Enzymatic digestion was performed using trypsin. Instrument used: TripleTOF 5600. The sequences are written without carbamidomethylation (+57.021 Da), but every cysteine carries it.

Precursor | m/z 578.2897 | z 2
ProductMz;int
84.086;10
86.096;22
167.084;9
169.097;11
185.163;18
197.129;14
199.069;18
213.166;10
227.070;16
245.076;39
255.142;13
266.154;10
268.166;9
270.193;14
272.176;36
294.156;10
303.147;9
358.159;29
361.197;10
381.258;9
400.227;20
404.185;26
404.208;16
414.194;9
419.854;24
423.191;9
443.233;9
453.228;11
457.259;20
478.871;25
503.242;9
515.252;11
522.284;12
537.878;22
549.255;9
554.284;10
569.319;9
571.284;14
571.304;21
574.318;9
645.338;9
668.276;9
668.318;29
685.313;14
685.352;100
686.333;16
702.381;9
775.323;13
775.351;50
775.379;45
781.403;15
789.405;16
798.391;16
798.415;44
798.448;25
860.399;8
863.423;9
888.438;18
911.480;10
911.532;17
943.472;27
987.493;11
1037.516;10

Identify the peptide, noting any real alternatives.
EDLLNNGQPR
ID confidence: almost certain

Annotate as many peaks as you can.
86.096: Imm-L/I, 227.070: b2-18, 245.076: b2, 255.142: y2-17, 272.176: y2, 358.159: b3, 400.227: y3, 453.228: b4-18, 457.259: y4, 571.304: y5, 668.318: y6-17, 781.403: y7-17, 798.415: y7